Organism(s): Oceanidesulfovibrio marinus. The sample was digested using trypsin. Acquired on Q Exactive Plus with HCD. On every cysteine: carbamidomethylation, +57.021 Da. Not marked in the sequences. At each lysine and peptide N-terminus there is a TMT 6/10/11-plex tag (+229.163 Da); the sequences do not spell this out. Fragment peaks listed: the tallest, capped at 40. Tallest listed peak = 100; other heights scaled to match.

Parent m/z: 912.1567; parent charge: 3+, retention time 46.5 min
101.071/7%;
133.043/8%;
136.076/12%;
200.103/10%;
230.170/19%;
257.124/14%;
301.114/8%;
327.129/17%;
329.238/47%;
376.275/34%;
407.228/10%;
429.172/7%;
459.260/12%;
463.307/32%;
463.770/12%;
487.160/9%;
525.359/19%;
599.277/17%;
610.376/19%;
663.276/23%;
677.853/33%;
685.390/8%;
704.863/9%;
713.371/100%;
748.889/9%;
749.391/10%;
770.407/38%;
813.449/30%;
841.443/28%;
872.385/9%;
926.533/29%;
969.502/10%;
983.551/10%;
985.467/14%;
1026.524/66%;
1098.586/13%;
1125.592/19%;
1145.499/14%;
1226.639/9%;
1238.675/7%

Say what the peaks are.
y1+ +K (376.275), y2+ +S (463.307), y3+ +F (610.376), y4+ +C (770.407), y5+ +A (841.443), y6+ +Q (969.502), y7+ +G (1026.524), y8+ +V (1125.592), y9+ +L (1238.675), b1+ +V (329.238), b3+ +PV (525.359), b4+ +C (685.390), b6+ +GA (813.449), b7+ +L (926.533), b8+ +G (983.551), b9+ +D (1098.586), b10+ +Q (1226.639), internal QA (200.103), internal QQ (257.124), internal GDQ (301.114), internal GDQQ (429.172), imm Q (101.071), imm C(cam) (133.043), cleaved tag (230.170)

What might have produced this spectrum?
VPVCGALGDQQAALVGQACFSK
Certainty: almost certain, 99%